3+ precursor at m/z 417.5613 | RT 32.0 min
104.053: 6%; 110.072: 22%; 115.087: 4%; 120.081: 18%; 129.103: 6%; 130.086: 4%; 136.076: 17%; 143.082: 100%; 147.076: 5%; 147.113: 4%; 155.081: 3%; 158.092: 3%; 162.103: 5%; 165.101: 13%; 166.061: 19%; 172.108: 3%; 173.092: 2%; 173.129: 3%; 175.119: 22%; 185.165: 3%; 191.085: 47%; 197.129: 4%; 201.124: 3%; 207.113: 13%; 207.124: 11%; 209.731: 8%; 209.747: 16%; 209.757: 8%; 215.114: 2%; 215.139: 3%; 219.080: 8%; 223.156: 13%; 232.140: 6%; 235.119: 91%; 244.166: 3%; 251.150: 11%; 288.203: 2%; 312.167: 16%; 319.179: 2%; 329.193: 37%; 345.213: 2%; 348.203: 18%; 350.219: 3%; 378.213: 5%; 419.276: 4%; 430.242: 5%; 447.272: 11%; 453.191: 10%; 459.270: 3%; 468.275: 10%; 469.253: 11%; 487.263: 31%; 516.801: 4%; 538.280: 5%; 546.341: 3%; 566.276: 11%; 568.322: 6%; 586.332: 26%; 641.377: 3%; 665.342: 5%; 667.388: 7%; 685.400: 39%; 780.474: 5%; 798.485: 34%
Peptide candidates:
  SMPHIVVGTPGR: high
Formula: C54H91N17O15S | Precursor mass error: +1.6 ppm | Matched intensity: 69% | Backbone bonds with an ion: 10 of 11
Ions assigned:
ion	m/z
y1	175.119
y2	232.140
y3	329.193
y3(2+)	165.101
y4	430.242
y5	487.263
y6	586.332
y7	685.400
y8	798.485
y9(2+)	468.275
y10(2+)	516.801
b2	219.080
b4	453.191
b5	566.276
b6	665.342
y1-NH3	158.092
y2-NH3	215.114
y3-NH3	312.167
y4-NH3(2+)	207.113
y5-H2O	469.253
y6-H2O	568.322
y7-H2O	667.388
y8-H2O	780.474
y9-H2O(2+)	459.270
a2	191.085
a5	538.280
internal PG	155.081
internal PH-CO	207.124
internal HI-CO	223.156
internal PH	235.119
internal HI	251.150
internal PHI	348.203
internal HIV	350.219
internal PHIV	447.272
internal PHIVV	546.341
immonium M	104.053
immonium H	110.072

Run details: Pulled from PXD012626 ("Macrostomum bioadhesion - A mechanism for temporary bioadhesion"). The sample under study is from Macrostomum lignano. The sample: strain: DV1; material: tail tissue; extract: deglycosylated. Protease for the digest: trypsin. MS/MS on Q Exactive, fragmentation by HCD.